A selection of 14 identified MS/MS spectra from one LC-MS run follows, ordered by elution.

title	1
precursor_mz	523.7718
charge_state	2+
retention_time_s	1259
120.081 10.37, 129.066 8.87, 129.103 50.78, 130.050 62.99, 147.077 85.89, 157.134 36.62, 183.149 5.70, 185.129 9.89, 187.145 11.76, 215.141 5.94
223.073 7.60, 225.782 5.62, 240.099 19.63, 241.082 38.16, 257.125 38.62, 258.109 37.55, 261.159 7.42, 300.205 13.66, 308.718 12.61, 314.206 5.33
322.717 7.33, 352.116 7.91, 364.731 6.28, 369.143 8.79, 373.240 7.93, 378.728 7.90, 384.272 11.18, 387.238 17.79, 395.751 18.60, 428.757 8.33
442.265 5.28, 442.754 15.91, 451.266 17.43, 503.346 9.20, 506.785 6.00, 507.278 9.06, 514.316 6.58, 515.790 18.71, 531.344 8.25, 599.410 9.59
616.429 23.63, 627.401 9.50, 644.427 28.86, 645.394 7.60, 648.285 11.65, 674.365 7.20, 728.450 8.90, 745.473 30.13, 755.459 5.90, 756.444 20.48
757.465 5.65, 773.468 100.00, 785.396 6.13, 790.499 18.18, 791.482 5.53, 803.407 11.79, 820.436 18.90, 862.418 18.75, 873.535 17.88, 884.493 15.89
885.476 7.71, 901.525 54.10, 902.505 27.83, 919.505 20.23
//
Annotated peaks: y(1)-H2O at 129.103, a(2) at 157.134, y(7) at 862.418, y(5) at 648.285, b(2) at 185.129, y(2) at 261.159
Possible identities:
- AITLEEENK - 90%

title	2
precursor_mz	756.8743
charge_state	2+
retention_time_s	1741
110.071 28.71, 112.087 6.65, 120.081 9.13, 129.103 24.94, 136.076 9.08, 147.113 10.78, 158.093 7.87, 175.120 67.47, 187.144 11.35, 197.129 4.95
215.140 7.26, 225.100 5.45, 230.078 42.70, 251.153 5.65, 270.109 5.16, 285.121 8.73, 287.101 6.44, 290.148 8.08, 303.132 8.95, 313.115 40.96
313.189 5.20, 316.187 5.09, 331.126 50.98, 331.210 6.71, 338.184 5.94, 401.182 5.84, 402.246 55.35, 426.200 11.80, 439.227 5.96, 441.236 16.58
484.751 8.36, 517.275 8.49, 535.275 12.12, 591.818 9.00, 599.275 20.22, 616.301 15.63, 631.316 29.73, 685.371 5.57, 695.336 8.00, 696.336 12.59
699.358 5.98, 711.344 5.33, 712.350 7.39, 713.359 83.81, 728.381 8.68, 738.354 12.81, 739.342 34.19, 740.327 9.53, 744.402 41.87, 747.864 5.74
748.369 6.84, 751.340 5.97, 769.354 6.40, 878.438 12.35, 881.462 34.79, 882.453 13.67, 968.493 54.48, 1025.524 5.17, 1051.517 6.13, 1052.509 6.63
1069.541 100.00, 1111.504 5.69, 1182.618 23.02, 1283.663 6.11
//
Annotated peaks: y(10) at 1069.541, y(1) at 175.120, y(4) at 402.246, y(9) at 968.493, b(3) at 331.126, b(2) at 230.078, y(7) at 744.402, b(3)-H2O at 313.115, y(8) at 881.462, y(6) at 631.316, imm. H at 110.071, y(11) at 1182.618, y(8) 2+ at 441.236, y(10) 2+ at 535.275, b(4)-H2O at 426.200, internal-TI-CO at 187.144, y(11) 2+ at 591.818, a(3) at 303.132, y(5) at 517.275, y(9) 2+ at 484.751, y(1)-NH3 at 158.093, internal-TI at 215.140, precursor-NH3 2+ at 748.369, y(3) at 331.210, imm. R-NH3 at 112.087, y(10)-NH3 at 1052.509, b(7) at 769.354, y(12) at 1283.663, y(13) 2+ at 699.358, b(7)-H2O at 751.340, internal-SHL at 338.184, precursor-H2O 2+ at 747.864, b(10) at 1111.504, internal-HL at 251.153, internal-SH at 225.100, internal-TIT at 316.187, internal-TI-H2O at 197.129
Possible identities:
- DNTITSHLNDAGVR - 99%

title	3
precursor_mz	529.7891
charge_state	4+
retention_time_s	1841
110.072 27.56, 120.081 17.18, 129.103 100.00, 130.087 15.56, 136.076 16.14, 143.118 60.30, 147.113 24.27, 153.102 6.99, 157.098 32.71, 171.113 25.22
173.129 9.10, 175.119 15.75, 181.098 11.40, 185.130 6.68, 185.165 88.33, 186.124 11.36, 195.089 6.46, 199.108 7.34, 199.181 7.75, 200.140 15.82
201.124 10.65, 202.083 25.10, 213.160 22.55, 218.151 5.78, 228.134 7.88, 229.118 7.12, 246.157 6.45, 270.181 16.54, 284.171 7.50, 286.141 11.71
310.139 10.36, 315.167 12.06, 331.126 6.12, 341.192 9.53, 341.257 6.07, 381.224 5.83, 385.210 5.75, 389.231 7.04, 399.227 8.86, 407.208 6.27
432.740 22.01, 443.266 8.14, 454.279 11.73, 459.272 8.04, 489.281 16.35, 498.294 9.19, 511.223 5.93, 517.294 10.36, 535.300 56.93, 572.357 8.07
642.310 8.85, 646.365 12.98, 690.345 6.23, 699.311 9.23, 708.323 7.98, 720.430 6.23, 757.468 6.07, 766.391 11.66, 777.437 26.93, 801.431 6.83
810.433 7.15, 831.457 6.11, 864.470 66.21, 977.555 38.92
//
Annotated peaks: y(1)-H2O at 129.103, a(2) at 185.165, y(9) at 864.470, internal-IG-CO at 143.118, y(5) at 535.300, y(10) at 977.555, internal-GV at 157.098, imm. H at 110.072, y(8) at 777.437, internal-IG at 171.113, internal-SN at 202.083, y(1) at 147.113, b(2) at 213.160, y(9) 2+ at 432.740, b(3) at 270.181, y(10) 2+ at 489.281, internal-NI-CO at 200.140, y(1)-NH3 at 130.087, y(13) 2+ at 646.365, internal-SNI at 315.167, internal-GVE at 286.141, internal-PT-H2O at 181.098, internal-GK at 186.124, internal-LS at 201.124, b(5) at 498.294, internal-LS-CO at 173.129, internal-IGVE at 399.227, internal-PTESNI at 642.310, internal-NI at 228.134, y(2) at 284.171, internal-PT at 199.108, internal-VE at 229.118, internal-ESN at 331.126, y(3) at 381.224
Possible identities:
- VIGVEPTESNILSGGKPGPHK - 99%

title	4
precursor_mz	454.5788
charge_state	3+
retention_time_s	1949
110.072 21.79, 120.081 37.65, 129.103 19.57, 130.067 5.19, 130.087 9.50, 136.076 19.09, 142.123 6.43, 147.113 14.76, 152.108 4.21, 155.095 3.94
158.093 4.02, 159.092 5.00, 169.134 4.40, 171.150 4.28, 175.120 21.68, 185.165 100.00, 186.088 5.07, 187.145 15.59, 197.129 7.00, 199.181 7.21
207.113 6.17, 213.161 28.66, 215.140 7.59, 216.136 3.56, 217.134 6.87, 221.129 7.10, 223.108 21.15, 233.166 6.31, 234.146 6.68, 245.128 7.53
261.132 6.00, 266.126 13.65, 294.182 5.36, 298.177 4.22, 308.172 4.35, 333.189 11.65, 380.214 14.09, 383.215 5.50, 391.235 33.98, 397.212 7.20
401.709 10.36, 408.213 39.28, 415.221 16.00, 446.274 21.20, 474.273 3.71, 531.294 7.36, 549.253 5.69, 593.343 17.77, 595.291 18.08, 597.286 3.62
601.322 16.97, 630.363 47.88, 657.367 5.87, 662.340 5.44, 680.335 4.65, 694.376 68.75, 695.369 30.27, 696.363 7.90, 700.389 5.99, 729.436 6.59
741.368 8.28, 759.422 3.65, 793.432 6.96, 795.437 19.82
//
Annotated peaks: imm. F at 120.081, imm. H at 110.072, y(1) at 175.120, y(5) at 601.322, b(2) at 266.126, y(6) at 700.389, b(4) at 549.253, y(3) at 383.215, b(5) at 662.340, imm. W at 159.092, y(1)-NH3 at 158.093
Possible identities:
- HQPWLVFAAHR - 99%

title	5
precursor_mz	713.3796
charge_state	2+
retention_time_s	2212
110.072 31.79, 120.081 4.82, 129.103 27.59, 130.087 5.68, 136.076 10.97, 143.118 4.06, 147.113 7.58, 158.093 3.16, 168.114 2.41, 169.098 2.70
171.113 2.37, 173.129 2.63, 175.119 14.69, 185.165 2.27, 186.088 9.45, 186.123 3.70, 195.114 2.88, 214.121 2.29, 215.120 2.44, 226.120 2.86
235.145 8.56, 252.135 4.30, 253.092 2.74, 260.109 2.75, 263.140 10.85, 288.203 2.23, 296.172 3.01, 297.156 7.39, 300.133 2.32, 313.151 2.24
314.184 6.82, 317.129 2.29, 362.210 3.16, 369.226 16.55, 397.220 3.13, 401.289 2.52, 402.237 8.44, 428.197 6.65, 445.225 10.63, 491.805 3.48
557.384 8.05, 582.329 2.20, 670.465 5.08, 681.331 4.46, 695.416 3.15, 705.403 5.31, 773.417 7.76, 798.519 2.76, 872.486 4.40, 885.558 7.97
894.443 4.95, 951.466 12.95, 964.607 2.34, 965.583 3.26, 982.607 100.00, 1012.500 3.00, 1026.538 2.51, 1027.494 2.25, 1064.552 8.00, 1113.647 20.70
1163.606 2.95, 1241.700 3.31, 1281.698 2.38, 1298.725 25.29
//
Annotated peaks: y(1) at 175.119, y(11) at 951.466, imm. Y at 136.076, b(2) at 263.140, a(2) at 235.145, y(12) at 1064.552, y(10) at 894.443, y(7) at 681.331, b(3) at 362.210, y(1)-NH3 at 158.093, y(13) at 1163.606
Possible identities:
- YVVLGGGVSGGYAAR - 90%
Looks chimeric with: KGQMPSQIGVLLR [z=2] - b(2) at 186.123, y(2) at 288.203, b(3) at 314.184, y(3) at 401.289, b(4) at 445.225, y(6) at 670.465, y(7) at 798.519, y(8) at 885.558, y(9) at 982.607, b(10) at 1026.538, y(10) at 1113.647, y(11) at 1241.700, y(12) at 1298.725

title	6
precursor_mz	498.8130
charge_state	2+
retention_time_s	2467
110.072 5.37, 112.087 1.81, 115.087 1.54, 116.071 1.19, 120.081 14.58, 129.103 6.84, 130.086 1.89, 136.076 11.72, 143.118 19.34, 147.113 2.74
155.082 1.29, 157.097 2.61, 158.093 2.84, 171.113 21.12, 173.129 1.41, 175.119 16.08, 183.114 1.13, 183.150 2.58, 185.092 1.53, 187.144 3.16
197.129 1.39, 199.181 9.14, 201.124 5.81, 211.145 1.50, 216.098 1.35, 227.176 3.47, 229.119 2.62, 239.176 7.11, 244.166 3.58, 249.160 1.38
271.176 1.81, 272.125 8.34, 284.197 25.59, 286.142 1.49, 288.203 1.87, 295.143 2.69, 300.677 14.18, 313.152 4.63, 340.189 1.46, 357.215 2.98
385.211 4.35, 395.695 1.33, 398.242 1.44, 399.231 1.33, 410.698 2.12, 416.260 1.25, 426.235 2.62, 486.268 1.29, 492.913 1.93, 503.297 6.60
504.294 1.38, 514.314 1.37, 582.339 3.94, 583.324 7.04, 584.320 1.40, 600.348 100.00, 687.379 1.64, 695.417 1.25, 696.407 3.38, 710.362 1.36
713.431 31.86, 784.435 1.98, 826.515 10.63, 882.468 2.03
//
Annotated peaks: y(5) at 600.348, y(6) at 713.431, b(3) at 284.197, b(2) at 171.113, a(2) at 143.118, y(1) at 175.119, y(5) 2+ at 300.677, y(7) at 826.515, internal-LI-CO at 199.181, y(5)-NH3 at 583.324, y(4) at 503.297, internal-PSQ at 313.152, y(5)-H2O at 582.339, internal-LI at 227.176, y(6)-NH3 at 696.407, y(6) 2+ at 357.215, y(1)-NH3 at 158.093, internal-PSQ-H2O at 295.143, internal-LPSQ at 426.235, internal-PS-CO at 157.097, internal-LP-CO at 183.150, y(2) at 288.203, imm. R-NH3 at 112.087, y(2)-NH3 at 271.176, internal-PS at 185.092, internal-LP at 211.145, internal-SQ at 216.098, y(3)-NH3 at 399.231, y(4)-NH3 at 486.268, y(6)-H2O at 695.417, y(3) at 416.260
Possible identities:
- GLILPSQIR - 99%

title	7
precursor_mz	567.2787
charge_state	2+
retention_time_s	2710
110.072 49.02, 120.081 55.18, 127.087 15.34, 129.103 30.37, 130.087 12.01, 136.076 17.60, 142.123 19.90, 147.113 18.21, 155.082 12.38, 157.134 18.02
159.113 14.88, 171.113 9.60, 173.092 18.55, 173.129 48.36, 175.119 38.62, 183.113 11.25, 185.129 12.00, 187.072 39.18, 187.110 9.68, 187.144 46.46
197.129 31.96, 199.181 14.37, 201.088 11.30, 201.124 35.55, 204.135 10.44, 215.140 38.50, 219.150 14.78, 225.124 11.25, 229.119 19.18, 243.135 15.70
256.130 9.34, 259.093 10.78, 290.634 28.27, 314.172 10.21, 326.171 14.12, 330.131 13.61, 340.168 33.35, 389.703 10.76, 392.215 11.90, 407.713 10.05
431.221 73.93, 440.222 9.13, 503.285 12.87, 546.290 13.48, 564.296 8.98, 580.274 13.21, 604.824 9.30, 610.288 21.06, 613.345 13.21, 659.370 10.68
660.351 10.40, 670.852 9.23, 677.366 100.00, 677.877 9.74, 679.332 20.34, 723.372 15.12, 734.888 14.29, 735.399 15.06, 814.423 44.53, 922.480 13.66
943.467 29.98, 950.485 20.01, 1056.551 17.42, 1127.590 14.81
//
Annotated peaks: a(2) at 197.129, y(1)-H2O at 129.103, y(6) at 610.288, y(1) at 147.113, y(7) at 723.372, y(6)-CH4SO at 546.290, y(1)-NH3 at 130.087, y(4) at 392.215, b(2) at 225.124, y(7)-CH4SO at 659.370, y(2) at 204.135, y(2)-NH3 at 187.110
Possible identities:
- (-17.03)-QLGELAM(+15.99)STGK - 90%

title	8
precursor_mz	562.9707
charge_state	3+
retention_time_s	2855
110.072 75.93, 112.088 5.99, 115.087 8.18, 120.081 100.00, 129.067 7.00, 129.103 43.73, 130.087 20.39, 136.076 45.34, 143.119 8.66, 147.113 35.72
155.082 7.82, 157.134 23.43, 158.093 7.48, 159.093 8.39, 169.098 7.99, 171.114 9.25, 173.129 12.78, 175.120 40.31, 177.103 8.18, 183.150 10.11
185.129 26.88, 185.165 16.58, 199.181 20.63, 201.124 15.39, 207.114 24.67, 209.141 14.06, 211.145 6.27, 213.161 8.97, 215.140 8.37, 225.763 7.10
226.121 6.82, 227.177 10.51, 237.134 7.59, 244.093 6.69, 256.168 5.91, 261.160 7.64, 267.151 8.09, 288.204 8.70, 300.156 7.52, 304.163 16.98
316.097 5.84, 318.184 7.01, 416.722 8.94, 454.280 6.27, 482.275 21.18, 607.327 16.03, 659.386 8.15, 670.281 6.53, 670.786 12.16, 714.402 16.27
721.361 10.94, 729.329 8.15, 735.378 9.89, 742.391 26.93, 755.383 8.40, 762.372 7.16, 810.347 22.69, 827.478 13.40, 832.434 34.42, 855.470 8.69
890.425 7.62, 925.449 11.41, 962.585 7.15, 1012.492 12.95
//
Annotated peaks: imm. F at 120.081, imm. Y at 136.076, y(1) at 175.120, y(7) at 832.434, b(6) at 742.391, b(4) at 482.275, y(2) at 304.163, y(5) at 607.327, a(7) at 827.478, y(6) at 735.378, y(7) 2+ at 416.722, b(7) at 855.470, y(1)-NH3 at 158.093, a(4) at 454.280, imm. R-NH3 at 112.088
Possible identities:
- RDPLPYLPQGFVER - 99%

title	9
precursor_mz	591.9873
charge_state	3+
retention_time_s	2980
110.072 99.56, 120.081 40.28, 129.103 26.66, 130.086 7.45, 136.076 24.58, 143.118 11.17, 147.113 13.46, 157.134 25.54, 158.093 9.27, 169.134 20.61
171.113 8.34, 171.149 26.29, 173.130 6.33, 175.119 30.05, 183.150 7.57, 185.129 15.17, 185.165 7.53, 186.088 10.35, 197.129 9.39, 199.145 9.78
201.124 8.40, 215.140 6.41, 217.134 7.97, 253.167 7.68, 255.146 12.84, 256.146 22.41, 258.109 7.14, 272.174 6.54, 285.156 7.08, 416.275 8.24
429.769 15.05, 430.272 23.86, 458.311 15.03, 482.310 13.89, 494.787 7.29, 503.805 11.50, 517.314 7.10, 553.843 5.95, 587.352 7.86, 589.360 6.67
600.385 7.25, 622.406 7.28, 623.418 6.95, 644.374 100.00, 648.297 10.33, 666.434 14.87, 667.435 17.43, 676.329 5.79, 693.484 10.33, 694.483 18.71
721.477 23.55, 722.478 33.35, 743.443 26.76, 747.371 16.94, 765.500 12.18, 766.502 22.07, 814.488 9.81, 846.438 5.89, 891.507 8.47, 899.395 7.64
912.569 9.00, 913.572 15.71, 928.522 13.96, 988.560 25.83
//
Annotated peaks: y(6) at 644.374, y(1) at 175.119, y(7) at 743.443, a(2) at 171.149, imm. Y at 136.076, b(7) at 747.371, y(4) at 458.311, y(9) at 928.522, y(8) at 814.488, b(2) at 199.145, y(1)-NH3 at 158.093, y(5) at 587.352, internal-GEA at 258.109, internal-VGQ at 285.156, b(8) at 846.438, b(6) at 676.329
Possible identities:
- VVGQYEAVNAVGEAVLR - 99%
Looks chimeric with: LRPVVGVHFVALPLPR [z=3] - y(2) at 272.174, y(4) at 482.310, b(6) at 622.406, y(6) at 666.434, b(7) at 721.477, y(7) at 765.500, y(8) at 912.569

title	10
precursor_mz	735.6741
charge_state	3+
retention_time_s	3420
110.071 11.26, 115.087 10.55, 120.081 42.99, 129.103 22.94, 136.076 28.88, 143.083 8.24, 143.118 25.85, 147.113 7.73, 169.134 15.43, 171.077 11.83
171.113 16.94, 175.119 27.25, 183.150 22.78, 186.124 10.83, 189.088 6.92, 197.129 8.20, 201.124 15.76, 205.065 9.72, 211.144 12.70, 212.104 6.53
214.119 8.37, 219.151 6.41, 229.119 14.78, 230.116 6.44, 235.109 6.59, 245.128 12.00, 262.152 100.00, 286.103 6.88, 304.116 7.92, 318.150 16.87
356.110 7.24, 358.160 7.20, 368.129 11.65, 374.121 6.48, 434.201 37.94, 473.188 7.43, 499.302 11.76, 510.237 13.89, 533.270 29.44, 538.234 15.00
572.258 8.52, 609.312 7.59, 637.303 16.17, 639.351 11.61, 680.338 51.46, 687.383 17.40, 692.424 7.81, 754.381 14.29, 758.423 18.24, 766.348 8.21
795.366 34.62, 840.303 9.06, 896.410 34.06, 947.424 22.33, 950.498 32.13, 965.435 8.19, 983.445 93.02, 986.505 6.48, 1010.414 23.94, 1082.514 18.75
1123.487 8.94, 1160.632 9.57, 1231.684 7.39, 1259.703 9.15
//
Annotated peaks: y(2) at 262.152, y(9) at 983.445, y(6) at 680.338, imm. F at 120.081, y(4) at 434.201, y(7) at 795.366, y(8) at 896.410, y(5) at 533.270, imm. Y at 136.076, y(1) at 175.119, a(2) at 143.118, b(9) at 1010.414, y(10) at 1082.514, b(2) at 171.113, b(3) at 318.150, b(6) at 637.303, internal-VE-CO at 201.124, b(5) at 538.234, internal-VE at 229.119, a(5) at 510.237, y(2)-NH3 at 245.128, internal-ST-H2O at 171.077, internal-M(+15.99)GY at 368.129, internal-M(+15.99)G at 205.065, b(7) at 766.348, y(9)-H2O at 965.435, internal-STD at 304.116, a(6) at 609.312, internal-VEED at 473.188, internal-EED-H2O at 356.110, internal-VEE at 358.160, internal-ST at 189.088, internal-STD-H2O at 286.103, internal-EED at 374.121
Possible identities:
- GIM(+15.99)GYVEEDLVSTDFVGDSR - 99%

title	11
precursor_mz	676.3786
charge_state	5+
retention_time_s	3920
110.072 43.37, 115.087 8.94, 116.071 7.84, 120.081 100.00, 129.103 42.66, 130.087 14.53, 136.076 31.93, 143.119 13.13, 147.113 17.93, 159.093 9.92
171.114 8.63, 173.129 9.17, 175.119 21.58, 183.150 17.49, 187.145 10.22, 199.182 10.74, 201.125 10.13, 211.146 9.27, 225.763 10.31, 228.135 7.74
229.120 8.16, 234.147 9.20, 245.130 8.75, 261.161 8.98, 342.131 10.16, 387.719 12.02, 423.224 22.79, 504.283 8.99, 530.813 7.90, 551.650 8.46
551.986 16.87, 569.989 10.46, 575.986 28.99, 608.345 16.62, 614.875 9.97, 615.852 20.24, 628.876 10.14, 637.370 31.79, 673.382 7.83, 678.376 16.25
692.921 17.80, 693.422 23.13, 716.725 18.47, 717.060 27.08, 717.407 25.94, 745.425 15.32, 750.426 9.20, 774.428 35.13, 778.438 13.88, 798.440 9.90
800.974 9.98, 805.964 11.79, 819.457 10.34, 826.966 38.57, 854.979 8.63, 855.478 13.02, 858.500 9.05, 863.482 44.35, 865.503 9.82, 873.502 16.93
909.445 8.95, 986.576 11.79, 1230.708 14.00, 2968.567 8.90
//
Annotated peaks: b(2)-NH3 2+ at 120.081, b(15) 2+ at 863.482, imm. H at 110.072, y(14) 2+ at 826.966, y(6) at 774.428, y(5) at 637.370, b(15) 3+ at 575.986, b(19) 3+ iso1 at 717.060, b(12) 2+ iso1 at 693.422, internal-DPPL at 423.224, y(1) at 175.119, y(10) 2+ at 615.852, b(19) 3+ at 716.725, b(12) 2+ at 692.921, internal-PL-CO at 183.150, y(7) at 873.502, b(16) 3+ at 608.345, b(18) 3+ at 678.376, y(10) at 1230.708, y(13) 2+ at 778.438, y(7)-H2O at 855.478, y(6) 2+ at 387.719, y(8) at 986.576, b(14) 2+ at 805.964, internal-PED at 342.131, b(11) 2+ at 628.876, internal-LD-CO at 201.125, internal-PL at 211.146, internal-FL at 261.161, internal-PF at 245.130, b(15)-NH3 2+ at 854.979, y(14) 3+ at 551.650, internal-LD at 229.120, b(9) 2+ at 530.813, y(11) 2+ at 673.382
Possible identities:
- VRVPFSAFRPVKPEDPPLDPFLVHTFTIR - 90%

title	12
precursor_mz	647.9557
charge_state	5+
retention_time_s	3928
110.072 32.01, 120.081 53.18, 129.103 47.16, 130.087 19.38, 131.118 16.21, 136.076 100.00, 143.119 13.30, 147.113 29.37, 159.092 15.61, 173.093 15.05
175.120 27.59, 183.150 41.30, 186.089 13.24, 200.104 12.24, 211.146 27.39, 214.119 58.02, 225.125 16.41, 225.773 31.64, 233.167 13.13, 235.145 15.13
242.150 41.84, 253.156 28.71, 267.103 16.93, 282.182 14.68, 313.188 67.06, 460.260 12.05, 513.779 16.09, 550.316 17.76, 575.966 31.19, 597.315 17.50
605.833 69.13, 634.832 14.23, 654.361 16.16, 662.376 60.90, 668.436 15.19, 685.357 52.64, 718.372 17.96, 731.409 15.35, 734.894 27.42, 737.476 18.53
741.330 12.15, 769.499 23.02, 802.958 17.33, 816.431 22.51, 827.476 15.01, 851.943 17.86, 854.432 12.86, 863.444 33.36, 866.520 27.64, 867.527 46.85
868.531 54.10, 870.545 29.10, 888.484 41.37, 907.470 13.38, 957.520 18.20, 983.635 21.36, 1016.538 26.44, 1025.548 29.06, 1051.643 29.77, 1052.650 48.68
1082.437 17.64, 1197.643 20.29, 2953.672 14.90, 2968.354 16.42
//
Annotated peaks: imm. Y at 136.076, b(11) 2+ at 605.833, b(12) 2+ at 662.376, y(13) 2+ at 685.357, y(8) at 888.484, imm. H at 110.072, y(9) at 1025.548, y(1) at 175.120, y(14) 2+ at 734.894, y(15) 2+ at 816.431, y(11) at 1197.643, y(6) at 718.372, y(16) 2+ at 851.943, b(11)-NH3 2+ at 597.315, b(15) 2+ at 802.958, internal-PLA at 282.182, y(12) 2+ at 634.832
Possible identities:
- KRAEILENAGQLPLAYVTAATHGLTEIAER - 90%

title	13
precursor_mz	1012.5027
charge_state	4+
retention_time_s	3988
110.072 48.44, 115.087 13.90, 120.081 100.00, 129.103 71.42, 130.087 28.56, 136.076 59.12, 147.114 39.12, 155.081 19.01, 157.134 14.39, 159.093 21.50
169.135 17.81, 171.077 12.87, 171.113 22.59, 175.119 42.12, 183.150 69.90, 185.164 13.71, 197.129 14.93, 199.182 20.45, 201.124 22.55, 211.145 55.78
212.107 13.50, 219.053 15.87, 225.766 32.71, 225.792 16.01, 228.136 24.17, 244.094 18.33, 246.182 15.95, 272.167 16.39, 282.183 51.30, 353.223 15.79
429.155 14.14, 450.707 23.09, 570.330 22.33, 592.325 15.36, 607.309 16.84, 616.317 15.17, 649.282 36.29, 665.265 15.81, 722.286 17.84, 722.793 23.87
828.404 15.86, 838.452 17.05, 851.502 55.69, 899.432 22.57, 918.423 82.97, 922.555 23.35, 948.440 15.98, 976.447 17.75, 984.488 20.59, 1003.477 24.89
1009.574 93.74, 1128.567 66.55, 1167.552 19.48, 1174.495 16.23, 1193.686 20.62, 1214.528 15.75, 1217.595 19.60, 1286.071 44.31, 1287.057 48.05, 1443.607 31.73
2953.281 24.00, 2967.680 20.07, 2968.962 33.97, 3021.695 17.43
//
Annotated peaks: imm. F at 120.081, y(9) at 1009.574, b(8) at 918.423, y(1)-H2O at 129.103, b(10) at 1128.567, imm. Y at 136.076, y(7) at 851.502, internal-APL at 282.183, b(24) 2+ at 1287.057, y(1) at 147.114, b(5) at 649.282, y(1)-NH3 at 130.087, y(8) at 922.555, b(8)-H2O 2+ at 450.707, y(4) at 570.330, y(11) at 1193.686
Possible identities:
- KFEEDPTAPLPSADDDAKEEMAANPLAAISAPIAFYIK - 90%

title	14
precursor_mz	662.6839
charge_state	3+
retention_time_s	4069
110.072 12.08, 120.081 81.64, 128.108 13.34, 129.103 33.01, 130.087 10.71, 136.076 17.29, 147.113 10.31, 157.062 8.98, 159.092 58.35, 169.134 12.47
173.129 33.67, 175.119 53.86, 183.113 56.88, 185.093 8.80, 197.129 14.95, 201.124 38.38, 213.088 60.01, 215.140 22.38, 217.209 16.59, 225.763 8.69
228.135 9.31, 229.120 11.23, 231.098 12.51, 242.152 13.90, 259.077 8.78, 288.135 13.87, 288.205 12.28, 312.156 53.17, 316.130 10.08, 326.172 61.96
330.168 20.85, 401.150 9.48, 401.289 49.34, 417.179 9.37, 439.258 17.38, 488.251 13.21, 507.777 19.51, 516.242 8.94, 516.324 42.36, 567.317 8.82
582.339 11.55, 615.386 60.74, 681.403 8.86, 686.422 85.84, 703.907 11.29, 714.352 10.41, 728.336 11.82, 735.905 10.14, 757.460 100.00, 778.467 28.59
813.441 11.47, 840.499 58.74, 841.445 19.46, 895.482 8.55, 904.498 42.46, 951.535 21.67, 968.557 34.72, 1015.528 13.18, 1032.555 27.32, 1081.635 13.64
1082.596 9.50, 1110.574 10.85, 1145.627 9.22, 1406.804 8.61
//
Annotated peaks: y(7) at 757.460, y(6) at 686.422, internal-PDL at 326.172, y(5) at 615.386, internal-PD at 213.088, y(8)-CH4SO at 840.499, imm. W at 159.092, b(2)-H2O at 183.113, y(1) at 175.119, b(3)-H2O at 312.156, y(3) at 401.289, y(8) at 904.498, b(2) at 201.124, y(9)-CH4SO at 968.557, a(2) at 173.129, y(9) at 1032.555, b(3) at 330.168, y(9)-H2O 2+ at 507.777, internal-PDLL at 439.258, internal-LQ at 242.152, internal-EW-CO at 288.135, y(10)-CH4SO at 1081.635, a(4) at 488.251, y(9)-NH3 at 1015.528, internal-TE at 231.098, y(2) at 288.205, b(6) at 728.336, y(13)-CH4SO 2+ at 703.907, internal-DL at 229.120, internal-PDLLQM(+15.99) at 714.352, y(13) 2+ at 735.905, internal-EW at 316.130, internal-TEW at 417.179, b(4) at 516.242, internal-PDLLQ at 567.317, internal-PD-CO at 185.093, y(13)-CH4SO at 1406.804
Possible identities:
- VTEWPDLLQM(+15.99)AAVDLIR - 99%

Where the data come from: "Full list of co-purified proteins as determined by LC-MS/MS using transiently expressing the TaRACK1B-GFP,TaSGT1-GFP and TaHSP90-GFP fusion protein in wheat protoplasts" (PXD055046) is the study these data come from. The biological source of the sample is Triticum aestivum. Protoplasts harvested 16 h after transfection, lysed, immunoprecipitated on beads, glycine elution; SDS lysis, overnight trypsin digestion, C18 desalting; nanoLC (Easy nLC) Q Exactive LC-MS/MS, data-dependent acquisition. Recorded for this sample: material: protoplasts; genotype: transient expression of TaSGT1-GFP; treatment: bait TaSGT1-GFP; time: 16 h after transfection; extract: immunoprecipitation eluate. For digestion, trypsin was used. How were the ions fragmented? By HCD.